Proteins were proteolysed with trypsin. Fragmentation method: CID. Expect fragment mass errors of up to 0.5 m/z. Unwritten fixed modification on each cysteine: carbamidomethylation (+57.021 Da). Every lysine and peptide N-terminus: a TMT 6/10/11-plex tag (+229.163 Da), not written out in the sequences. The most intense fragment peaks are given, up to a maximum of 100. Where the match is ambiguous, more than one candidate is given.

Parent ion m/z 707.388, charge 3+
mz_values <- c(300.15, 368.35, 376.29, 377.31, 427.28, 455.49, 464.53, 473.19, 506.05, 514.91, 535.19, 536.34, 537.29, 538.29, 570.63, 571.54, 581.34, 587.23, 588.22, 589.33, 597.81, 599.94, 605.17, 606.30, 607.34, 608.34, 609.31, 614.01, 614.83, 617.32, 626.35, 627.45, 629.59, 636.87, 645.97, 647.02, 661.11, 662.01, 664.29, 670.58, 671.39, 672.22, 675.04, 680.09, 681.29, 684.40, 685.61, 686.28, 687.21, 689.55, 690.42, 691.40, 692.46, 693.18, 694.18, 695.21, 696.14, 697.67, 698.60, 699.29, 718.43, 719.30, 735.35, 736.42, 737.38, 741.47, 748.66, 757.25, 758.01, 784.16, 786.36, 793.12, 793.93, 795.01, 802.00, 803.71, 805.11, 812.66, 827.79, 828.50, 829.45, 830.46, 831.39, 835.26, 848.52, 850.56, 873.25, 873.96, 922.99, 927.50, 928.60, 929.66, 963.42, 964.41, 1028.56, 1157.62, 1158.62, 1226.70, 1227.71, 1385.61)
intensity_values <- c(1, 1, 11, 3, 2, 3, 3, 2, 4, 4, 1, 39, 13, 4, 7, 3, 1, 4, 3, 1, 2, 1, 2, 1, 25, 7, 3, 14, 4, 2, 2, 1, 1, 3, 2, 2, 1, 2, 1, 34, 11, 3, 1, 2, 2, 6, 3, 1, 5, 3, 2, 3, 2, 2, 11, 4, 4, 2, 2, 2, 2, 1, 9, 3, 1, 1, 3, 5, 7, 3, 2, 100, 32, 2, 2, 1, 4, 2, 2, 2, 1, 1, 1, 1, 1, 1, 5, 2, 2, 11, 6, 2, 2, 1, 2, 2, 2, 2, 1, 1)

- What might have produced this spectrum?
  {"VNQIGSVTES[Formyl]LQACK": 0.85}

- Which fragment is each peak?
  * 376.29 = y1
* 536.34 = y2
* 607.34 = y3
* 735.35 = y4
* 684.40 = b4
* 927.50 = b7
* 514.91 = b8(2+)
* 1157.62 = b9
* 636.87 = b10(2+)
* 793.12 = b13(2+)
* 377.31 = y1 13C
* 537.29 = y2 13C
* 608.34 = y3 13C
* 736.42 = y4 13C
* 928.60 = b7 13C
* 1158.62 = b9 13C

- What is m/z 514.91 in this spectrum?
  At m/z 514.91: b8(2+), corresponding to the first 8 residues (VNQIGSVT), charge 2+.